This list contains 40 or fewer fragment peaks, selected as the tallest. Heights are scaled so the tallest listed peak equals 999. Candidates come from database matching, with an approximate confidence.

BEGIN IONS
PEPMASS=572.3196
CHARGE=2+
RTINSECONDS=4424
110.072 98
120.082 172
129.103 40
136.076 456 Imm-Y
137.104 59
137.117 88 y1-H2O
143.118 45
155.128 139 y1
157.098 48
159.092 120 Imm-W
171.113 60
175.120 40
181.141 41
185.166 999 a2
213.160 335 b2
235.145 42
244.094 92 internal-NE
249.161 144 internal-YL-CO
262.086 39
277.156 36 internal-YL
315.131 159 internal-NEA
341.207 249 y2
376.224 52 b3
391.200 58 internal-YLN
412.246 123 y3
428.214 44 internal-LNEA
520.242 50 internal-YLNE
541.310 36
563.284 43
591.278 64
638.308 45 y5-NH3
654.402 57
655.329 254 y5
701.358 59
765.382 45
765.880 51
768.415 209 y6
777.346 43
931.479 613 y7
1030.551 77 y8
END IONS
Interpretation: LVYLNEAWK[Label:13C(6)15N(2)] (prob. 99%)
Calculated monoisotopic mass: 1142.6215 Da
Explained intensity: 80%
Bond coverage: 7 of 8
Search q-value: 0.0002
From protein: Vitamin K epoxide reductase complex subunit 1-like protein 1 (VKORC1L1, Q8N0U8)
Organism: Homo sapiens
Observed mass: 1142.625 Da
Order taken from the database: N5-E6

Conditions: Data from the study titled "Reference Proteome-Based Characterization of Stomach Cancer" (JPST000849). Species: Homo sapiens. The sample: strain: SNU-16; material: cells; health: stomach cancer; fraction: fraction 6. Enzyme: trypsin. Note that the data were acquired on Q Exactive with HCD fragmentation.